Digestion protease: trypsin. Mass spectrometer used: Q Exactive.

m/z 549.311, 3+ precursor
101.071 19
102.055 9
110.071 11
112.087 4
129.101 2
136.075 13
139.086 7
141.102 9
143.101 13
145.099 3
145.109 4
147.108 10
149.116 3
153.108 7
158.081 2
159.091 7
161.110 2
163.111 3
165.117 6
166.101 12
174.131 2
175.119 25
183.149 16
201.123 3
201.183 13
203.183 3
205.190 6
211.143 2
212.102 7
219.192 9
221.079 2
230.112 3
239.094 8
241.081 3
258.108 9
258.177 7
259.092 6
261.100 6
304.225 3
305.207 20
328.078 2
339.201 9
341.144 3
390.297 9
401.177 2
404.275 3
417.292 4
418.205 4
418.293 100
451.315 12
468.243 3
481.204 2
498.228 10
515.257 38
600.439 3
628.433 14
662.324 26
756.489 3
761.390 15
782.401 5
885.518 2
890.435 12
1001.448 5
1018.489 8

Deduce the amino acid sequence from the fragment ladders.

The 3+ precursor at m/z 549.311 corresponds to a neutral mass of 1644.911 Da.

Here is the y series, read from the C-terminus and starting from water plus a proton (19.018):
y1 175.119: +156.101 = R
y3 418.205: +243.086 = a gap that may be D + Q, or E + N, or G + W (this step gives no order)
y4 515.257: +97.052 = P
y5 662.324: +147.067 = F
y6 761.390: +99.066 = V
y7 890.435: +129.045 = E
y8 1018.489: +128.054 = Q
Delta (MH+ - last y): 627.43 = a stretch of undetermined residues

The b series is read from the N-terminus and starts from a proton (1.007):
b1 418.293: +417.286 = L/I with the terminal +304.21
b3 628.433: +210.140 = a gap that may be L/I + P (this step gives no order)
b4 756.489: +128.056 = Q
b5 885.518: +129.029 = E

What the steps support is (itraq8)-L{210.140}QEVFP{243.086}R; they leave the rest open. L is written for L/I.

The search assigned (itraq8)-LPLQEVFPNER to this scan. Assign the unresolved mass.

210.140 = PL (calculated 210.137)
243.086 = NE (calculated 243.086)
The whole peptide comes to 1644.914 Da, against 1644.911 measured.

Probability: 0.99
Marked peaks: imm. Q = 101.07 | imm. E = 102.06 | imm. R-NH3 = 112.09 | y1 = 175.12 | int(PL-CO) = 183.15 | int(PL) = 211.14 | int(PN) = 212.10 | int(QE-CO) = 230.11 | int(QE) = 258.11 | int(PLQ) = 339.20 | int(PNE) = 341.14 | a1 = 390.30 | y3-NH3 = 401.18 | y3 = 418.21 | b1 = 418.29 | int(PLQE) = 468.24 | y4-NH3 = 498.23 | y4 = 515.26 | a3 = 600.44 | b3 = 628.43 | y5 = 662.32 | b4 = 756.49 | y6 = 761.39 | b5 = 885.52 | y7 = 890.44 | y8 = 1018.49